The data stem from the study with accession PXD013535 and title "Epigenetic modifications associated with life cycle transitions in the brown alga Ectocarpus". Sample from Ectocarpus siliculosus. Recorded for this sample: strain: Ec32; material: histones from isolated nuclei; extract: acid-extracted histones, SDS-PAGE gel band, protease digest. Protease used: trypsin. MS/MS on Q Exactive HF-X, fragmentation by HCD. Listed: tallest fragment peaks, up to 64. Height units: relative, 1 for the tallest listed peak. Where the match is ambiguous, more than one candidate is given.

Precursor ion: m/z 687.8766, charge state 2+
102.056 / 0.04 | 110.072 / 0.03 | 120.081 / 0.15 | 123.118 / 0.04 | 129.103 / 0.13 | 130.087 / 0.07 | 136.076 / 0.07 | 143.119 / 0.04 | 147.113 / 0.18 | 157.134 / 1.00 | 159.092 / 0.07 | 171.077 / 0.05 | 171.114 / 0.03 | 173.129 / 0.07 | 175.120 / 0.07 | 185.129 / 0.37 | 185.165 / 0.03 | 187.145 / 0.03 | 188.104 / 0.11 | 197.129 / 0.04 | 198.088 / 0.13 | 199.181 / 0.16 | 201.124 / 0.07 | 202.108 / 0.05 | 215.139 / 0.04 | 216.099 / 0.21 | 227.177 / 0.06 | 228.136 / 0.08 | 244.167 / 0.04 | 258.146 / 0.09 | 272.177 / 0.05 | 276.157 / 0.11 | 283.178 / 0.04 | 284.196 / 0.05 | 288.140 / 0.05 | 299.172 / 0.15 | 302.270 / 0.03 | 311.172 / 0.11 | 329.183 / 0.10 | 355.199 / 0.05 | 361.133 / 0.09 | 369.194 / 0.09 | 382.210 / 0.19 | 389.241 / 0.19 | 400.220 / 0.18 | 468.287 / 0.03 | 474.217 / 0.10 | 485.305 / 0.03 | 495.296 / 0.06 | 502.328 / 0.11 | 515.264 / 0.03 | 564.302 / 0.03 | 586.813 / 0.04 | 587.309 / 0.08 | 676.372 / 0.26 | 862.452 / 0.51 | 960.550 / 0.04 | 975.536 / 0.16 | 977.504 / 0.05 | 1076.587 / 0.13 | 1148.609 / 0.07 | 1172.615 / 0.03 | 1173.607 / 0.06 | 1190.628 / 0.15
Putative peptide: AINTLWC[Propionamide]ILEK (90%)
PTMs: propionamide on C7 | Elemental formula: C63H103N15O17S | Protein: Phosphoglycerate mutase (Esi_0006_0075, D8LQF3) | Protein positions: 133-143 | Protein's organism: Ectocarpus siliculosus | Order not fixed by the main ion series: A1-I2
Peak identities: 102.056 [immonium E], 129.103 [y_1-H2O], 130.087 [y_1-NH3], 147.113 [y_1], 157.134 [a_2], 159.092 [immonium W], 185.129 [b_2], 187.145 [TL-CO internal], 188.104 [NT-CO internal], 197.129 [TL-H2O internal], 198.088 [NT-H2O internal], 199.181 [IL-CO internal], 215.139 [TL internal], 216.099 [NT internal], 227.177 [IL internal], 228.136 [IN internal], 258.146 [y_2-H2O], 276.157 [y_2], 288.140 [C[Propionamide]I internal], 299.172 [b_3], 311.172 [INT-H2O internal], 329.183 [INT internal], 361.133 [WC[Propionamide] internal], 382.210 [b_4-H2O], 389.241 [y_3], 400.220 [b_4], 474.217 [LWC[Propionamide] internal], 495.296 [b_5-H2O], 502.328 [y_4], 515.264 [NTLW internal], 586.813 [y_9-H2O^2], 587.309 [y_9-NH3^2], 676.372 [y_5], 862.452 [y_6], 975.536 [y_7], 1076.587 [y_8], 1172.615 [y_9-H2O], 1173.607 [y_9-NH3], 1190.628 [y_9]